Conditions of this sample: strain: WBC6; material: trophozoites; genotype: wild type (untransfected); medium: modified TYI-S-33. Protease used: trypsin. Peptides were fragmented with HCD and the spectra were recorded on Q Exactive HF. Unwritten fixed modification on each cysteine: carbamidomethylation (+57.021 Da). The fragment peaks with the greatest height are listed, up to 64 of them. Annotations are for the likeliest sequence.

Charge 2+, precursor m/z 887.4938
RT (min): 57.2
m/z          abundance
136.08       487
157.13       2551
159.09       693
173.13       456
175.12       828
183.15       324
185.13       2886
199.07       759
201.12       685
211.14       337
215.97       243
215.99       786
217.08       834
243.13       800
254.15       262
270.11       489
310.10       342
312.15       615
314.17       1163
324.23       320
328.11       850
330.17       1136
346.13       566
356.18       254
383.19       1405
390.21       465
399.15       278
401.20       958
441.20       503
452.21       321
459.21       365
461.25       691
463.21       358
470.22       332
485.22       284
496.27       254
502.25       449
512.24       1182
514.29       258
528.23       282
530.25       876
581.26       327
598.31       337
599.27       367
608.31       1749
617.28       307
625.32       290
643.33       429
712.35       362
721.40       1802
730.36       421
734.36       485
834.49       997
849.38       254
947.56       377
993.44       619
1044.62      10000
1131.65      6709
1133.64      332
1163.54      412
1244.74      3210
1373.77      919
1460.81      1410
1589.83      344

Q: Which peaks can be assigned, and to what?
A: 175.12 (y1), 390.21 (y3), 461.25 (y4), 608.31 (y5), 721.40 (y6), 834.49 (y7), 947.56 (y8), 1044.62 (y9), 1131.65 (y10), 1244.74 (y11), 1373.77 (y12), 1460.81 (y13), 185.13 (b2), 314.17 (b3), 401.20 (b4), 530.25 (b5), 643.33 (b6), 730.36 (b7), 383.19 (b4-H2O), 512.24 (b5-H2O), 625.32 (b6-H2O), 712.35 (b7-H2O), 157.13 (a2), 502.25 (a5), 183.15 (int PI-CO), 199.07 (int ES-H2O), 211.14 (int PI), 217.08 (int ES), 243.13 (int LE), 312.15 (int LES-H2O), 324.23 (int PII), 328.11 (int ESE-H2O), 330.17 (int LES), 346.13 (int ESE), 459.21 (int LESE)

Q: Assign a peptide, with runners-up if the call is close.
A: ALESELSPIIIFATNR
P(correct): 0.99
Probably co-isolated: SLLPEGTTECILWGLGSDGTIGACR (3+, m/z 888.43): 201.12 (b2), 463.21 (y4), 734.36 (y7), 849.38 (y8), 993.44 (y10)